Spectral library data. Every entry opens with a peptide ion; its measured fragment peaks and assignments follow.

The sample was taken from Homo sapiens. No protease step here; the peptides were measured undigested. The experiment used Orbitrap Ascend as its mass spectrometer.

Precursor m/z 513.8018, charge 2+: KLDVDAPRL
1026.596 ... 100 (p)
799.516 ... 47
785.415 ... 40 (y7)
129.102 ... 33
898.502 ... 27 (y8)
199.181 ... 17
671.203 ... 16
456.293 ... 13 (y4)
242.186 ... 13 (b2)
1009.574 ... 12
416.258 ... 12
686.432 ... 12
912.598 ... 11
913.513 ... 11
136.076 ... 11
670.389 ... 10 (y6)
854.386 ... 10
784.281 ... 10
687.297 ... 10
894.448 ... 9
120.081 ... 9
355.271 ... 8
496.022 ... 8
794.562 ... 8
800.390 ... 8
524.248 ... 7
227.176 ... 7
132.102 ... 6 (y1)
243.134 ... 6
637.331 ... 6
571.316 ... 6
765.388 ... 6
182.082 ... 5
895.437 ... 5
415.255 ... 5
187.108 ... 4
456.804 ... 4
670.199 ... 4
249.160 ... 4
229.155 ... 4
270.182 ... 4
228.135 ... 4
197.165 ... 3
232.130 ... 3
150.059 ... 3
783.285 ... 3
145.098 ... 3
798.337 ... 3
839.476 ... 3
357.215 ... 3 (b3)
337.259 ... 3
165.055 ... 3
423.199 ... 3
133.086 ... 2
360.029 ... 2
225.160 ... 2 (b2-NH3)
433.286 ... 2
386.044 ... 2
368.229 ... 2 (y3-NH3)
233.150 ... 2
447.720 ... 2
299.135 ... 2
459.242 ... 2
913.377 ... 2
Estimated confidence: 99%